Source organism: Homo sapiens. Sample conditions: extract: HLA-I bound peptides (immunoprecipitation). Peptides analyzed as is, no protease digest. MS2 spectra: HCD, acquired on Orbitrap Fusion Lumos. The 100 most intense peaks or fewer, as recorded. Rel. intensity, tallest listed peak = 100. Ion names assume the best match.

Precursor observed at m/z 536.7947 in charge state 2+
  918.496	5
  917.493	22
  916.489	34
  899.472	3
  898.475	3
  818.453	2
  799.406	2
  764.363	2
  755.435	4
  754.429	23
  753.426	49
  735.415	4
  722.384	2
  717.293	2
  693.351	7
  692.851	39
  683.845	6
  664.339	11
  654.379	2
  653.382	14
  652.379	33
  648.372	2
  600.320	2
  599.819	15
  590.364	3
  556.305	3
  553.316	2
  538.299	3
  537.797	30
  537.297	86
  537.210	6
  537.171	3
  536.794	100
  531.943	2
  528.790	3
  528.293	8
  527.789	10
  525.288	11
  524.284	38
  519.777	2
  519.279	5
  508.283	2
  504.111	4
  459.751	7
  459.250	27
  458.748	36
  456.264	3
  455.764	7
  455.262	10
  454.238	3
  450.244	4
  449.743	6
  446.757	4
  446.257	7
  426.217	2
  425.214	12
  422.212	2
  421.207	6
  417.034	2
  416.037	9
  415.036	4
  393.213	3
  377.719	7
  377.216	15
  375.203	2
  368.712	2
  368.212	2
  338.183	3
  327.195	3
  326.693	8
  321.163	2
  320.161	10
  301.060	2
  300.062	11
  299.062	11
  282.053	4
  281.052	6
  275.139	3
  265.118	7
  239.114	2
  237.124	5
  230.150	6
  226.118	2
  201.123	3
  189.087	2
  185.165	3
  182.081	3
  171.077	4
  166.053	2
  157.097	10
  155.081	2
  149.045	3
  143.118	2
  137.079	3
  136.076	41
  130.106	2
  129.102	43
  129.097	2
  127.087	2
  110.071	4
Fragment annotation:
- y1, 182.081
- y2, 338.183
- y3, 425.214
- y4, 524.284
- y5, 652.379
- y5²⁺, 326.693
- y6, 753.426
- y6²⁺, 377.216
- y7, 916.489
- y7²⁺, 458.748
- y8²⁺, 508.283
- b2, 157.097
- b3, 320.161
- b4, 421.207
- b6, 648.372
- b8²⁺, 446.257
- y7-H2O, 898.475
- y7-H2O²⁺, 449.743
- a2, 129.102
- a4, 393.213
- precursor-H2O²⁺, 527.789
- precursor²⁺, 536.794
- internal TK, 230.150
- internal YT-CO, 237.124
- internal YT, 265.118
- immonium Y, 136.076
- a2+i, 130.106
- immonium Y+i, 137.079
- b3+i, 321.163
- y5²⁺+i, 327.195
- y6²⁺+i, 377.719
- b4+i, 422.212
- y3+i, 426.217
- b8²⁺+i, 446.757
- y7-H2O²⁺+i, 450.244
- y7²⁺+i, 459.250
- y7²⁺+2i, 459.751
- y4+i, 525.288
- precursor-H2O²⁺+i, 528.293
- precursor-H2O²⁺+2i, 528.790
- precursor²⁺+i, 537.297
- precursor²⁺+2i, 537.797
- precursor²⁺+3i, 538.299
- y5+i, 653.382
- y6+i, 754.429
- y6+2i, 755.435
- y7-H2O+i, 899.472
- y7+i, 917.493
- y7+2i, 918.496
First choice: GVYTKVSRY
ID confidence: 99%
Monoisotopic mass: 1071.5713 Da | Error: +3.3 ppm | Matched intensity: 76% | Species: Homo sapiens | Order not shown by the fragments: none